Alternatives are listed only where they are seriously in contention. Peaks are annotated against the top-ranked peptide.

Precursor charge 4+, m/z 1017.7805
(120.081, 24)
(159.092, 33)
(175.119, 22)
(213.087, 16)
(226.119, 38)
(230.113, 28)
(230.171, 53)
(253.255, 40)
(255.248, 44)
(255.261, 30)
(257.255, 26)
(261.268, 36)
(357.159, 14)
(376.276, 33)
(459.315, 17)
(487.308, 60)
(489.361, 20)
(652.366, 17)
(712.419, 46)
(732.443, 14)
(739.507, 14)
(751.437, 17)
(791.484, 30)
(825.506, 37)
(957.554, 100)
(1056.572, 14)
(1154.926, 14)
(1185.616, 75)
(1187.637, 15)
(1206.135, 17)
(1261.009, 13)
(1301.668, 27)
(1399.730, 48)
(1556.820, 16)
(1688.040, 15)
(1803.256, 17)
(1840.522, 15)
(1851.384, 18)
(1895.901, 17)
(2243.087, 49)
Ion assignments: 175.12 is y1 | 732.44 is y6 | 957.55 is y8 | 1399.73 is y12 | 487.31 is b2 | 712.42 is b4 | 825.51 is b5 | 459.32 is a2 | 357.16 is int. PQM | 159.09 is imm W | 230.17 is cleaved tag
Best hit: [Acetyl]-SK[TMT6plex]PQIYGGWGPEQRSDADIQALVDNNPQMISLLR
How sure: toss-up
Precursor neutral mass: 4067.093 Da

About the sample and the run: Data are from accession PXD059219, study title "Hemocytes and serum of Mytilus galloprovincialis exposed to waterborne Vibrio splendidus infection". Taxon: Mytilus galloprovincialis. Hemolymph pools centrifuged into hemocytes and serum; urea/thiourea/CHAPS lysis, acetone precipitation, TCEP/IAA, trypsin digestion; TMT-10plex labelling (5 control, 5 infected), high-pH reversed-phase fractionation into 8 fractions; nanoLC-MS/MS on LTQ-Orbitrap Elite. For digestion, trypsin was used. The mass spectrometer was LTQ Orbitrap Elite.